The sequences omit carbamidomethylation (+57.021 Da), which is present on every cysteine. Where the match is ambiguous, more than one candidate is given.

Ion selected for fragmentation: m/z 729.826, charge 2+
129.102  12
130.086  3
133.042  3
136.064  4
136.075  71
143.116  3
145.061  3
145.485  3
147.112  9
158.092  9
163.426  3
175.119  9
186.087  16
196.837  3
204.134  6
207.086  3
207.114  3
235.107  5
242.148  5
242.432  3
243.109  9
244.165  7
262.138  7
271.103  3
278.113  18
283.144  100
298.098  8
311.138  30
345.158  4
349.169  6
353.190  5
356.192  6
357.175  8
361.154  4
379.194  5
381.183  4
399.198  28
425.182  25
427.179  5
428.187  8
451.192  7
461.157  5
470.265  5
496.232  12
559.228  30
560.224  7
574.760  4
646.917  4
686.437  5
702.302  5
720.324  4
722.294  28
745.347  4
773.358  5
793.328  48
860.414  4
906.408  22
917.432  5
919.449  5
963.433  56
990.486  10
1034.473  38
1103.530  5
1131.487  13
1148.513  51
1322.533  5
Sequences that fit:
1) FYNAGLAYCHS(+27.99)K (90%)
Modified residues: formylation on S11; Backbone bonds with an ion: 10 of 11; Residues the ladder does not order: F1-Y2
Fragment matches:
a2 283.144
imm Y 136.075
y8 963.433
y10 1148.513
y6 793.328
y9 1034.473
b2 311.138
y4 559.228
y5 722.294
y3 399.198
b3 425.182
y7 906.408
YN internal 278.113
NA internal 186.087
y10-17 1131.487
y1-18 129.102
NAG internal 243.109
NA-28 internal 158.092
y1 147.112
CH internal 298.098
y2 262.138
NAGL internal 356.192
AY internal 235.107
AGL internal 242.148
YCH internal 461.157
y10^2+ 574.760
y3-18 381.183
AY-28 internal 207.114
y1-17 130.086
imm C(cam) 133.042

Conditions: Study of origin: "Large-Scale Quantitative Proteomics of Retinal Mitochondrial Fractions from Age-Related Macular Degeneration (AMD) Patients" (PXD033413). The analysed material came from Homo sapiens. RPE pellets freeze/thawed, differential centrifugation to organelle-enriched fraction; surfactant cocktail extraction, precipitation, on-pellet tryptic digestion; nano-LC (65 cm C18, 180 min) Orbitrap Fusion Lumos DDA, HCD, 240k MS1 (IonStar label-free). Sample details: material: retinal pigment epithelium, organelle-enriched fraction; clinical group: no AMD (Minnesota Grading System stage 1). Protease used: trypsin. Spectra from Orbitrap Fusion Lumos.